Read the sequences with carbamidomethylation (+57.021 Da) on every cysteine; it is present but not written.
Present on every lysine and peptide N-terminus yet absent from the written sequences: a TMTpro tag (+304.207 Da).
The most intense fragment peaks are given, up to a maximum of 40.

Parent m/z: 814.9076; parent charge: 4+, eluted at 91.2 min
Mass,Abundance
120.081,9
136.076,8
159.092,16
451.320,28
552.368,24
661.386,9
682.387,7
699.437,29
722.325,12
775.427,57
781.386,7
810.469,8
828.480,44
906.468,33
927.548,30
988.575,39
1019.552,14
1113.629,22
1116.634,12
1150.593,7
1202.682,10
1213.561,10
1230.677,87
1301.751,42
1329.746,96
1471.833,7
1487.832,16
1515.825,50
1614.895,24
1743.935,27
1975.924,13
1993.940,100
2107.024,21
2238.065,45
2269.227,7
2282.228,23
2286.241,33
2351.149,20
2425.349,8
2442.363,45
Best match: LENNMLMLPSVRPEDAGTYVCTATNR (90%)
Molecular formula: C131[13C]7H227N37[15N]2O45S3; Precursor error: +0.1 ppm; Matched intensity: 32%; Observed mass: 3255.601 Da; Stretches of unproven order: L1-N3, P9-D15, A16-V20, C21-R26
Annotated peaks:
ion	m/z
imm. Y	136.076
b3	661.386
y6	722.325
b4	775.427
b5	906.468
b6	1019.552
b7	1150.593
y11	1213.561
y18-H2O	1975.924
y18	1993.940
y19	2107.024
y20	2238.065
y21	2351.149
Probable second peptide in the scan: RIEGLDQNVWVEFTK/3 at m/z 814.79, with y1 451.320, y2 552.368, y3 699.437, y4 828.480, y5 927.548, b6 988.575, y6 1113.629, b7 1116.634, b8 1230.677, b9 1329.746, b10 1515.825, b11 1614.895, b12 1743.935

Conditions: Organism(s): Rattus norvegicus. Sample details: material: hippocampus; time: young adult (8 weeks old at start); tmt mix: ethanol gavage and water gavage rats; fraction: 6. The enzyme used for digestion was trypsin. Recorded on Q Exactive HF.